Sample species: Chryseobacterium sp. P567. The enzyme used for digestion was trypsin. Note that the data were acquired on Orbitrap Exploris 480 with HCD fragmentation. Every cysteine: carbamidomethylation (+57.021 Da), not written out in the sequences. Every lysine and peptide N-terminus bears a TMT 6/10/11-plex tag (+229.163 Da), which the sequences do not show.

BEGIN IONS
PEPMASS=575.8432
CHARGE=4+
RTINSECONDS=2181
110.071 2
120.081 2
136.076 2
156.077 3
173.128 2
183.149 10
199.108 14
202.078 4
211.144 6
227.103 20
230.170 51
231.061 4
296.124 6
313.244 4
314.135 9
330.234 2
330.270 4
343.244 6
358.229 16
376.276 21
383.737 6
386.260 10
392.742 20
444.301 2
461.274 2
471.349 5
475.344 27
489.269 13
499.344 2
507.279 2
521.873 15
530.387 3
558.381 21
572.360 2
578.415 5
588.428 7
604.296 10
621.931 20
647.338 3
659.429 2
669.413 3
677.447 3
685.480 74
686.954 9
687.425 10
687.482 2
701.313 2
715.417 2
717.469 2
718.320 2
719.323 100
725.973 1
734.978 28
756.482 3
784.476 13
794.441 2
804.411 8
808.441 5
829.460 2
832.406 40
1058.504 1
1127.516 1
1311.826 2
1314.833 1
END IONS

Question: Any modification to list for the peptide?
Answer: Yes. Mods: deamidation on N3.

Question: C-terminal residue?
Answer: It is lysine (K).

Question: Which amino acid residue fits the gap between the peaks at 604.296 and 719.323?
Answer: The step is 115.027; aspartate (D) has residue mass 115.027 and matches it.

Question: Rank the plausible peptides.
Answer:
1) QMN[Deamidated]DLPESLKPIVK, 99%

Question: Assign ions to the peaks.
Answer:
719.323	b4
685.480	y4
230.170	intact tag
832.406	b5
734.978	y9 2+
475.344	y2
558.381	internal-SLK
376.276	y1
621.931	y7 2+
227.103	internal-PE
358.229	b1
521.873	y5 2+
199.108	internal-PE-CO
489.269	b2
784.476	internal-PESLK
604.296	b3
183.149	internal-LP-CO
687.425	internal-ESLK
314.135	internal-PES
804.411	a5
588.428	y3
343.244	y4 2+
211.144	internal-LP
296.124	internal-PES-H2O
578.415	y6 2+
808.441	b10 2+
471.349	internal-LK
231.061	internal-N[Deamidated]D
677.447	y8-H2O 2+
330.234	a1
461.274	a2
701.313	b4-H2O
1127.516	b8-H2O
1058.504	b7
725.973	y9-H2O 2+